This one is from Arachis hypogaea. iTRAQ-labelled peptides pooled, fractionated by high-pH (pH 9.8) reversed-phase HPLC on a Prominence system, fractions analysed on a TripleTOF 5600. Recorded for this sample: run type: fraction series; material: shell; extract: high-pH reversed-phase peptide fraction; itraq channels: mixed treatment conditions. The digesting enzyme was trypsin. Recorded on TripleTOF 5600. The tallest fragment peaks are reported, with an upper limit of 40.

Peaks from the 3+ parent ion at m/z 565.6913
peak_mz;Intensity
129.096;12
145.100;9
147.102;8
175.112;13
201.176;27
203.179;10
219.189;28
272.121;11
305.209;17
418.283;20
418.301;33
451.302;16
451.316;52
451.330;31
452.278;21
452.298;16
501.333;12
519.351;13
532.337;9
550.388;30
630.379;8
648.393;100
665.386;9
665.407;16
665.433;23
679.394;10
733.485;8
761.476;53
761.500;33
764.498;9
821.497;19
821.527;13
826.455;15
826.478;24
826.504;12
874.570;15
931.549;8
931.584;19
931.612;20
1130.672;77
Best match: (itraq8)-LTELLGVDVK(itraq8)
Reliability: 99%
Calculated monoisotopic mass: 1694.0439 Da; Error: +4.8 ppm; Intensity explained: 44%; Backbone bonds with an ion: 9 of 9; Neutral mass: 1694.052 Da
Ions assigned:
451.316,y1
550.388,y2
665.407,y3
764.498,y4
821.497,y5
418.301,b1
519.351,b2
648.393,b3
761.476,b4
874.570,b5
931.584,b6
501.333,b2-H2O
630.379,b3-H2O
733.485,a4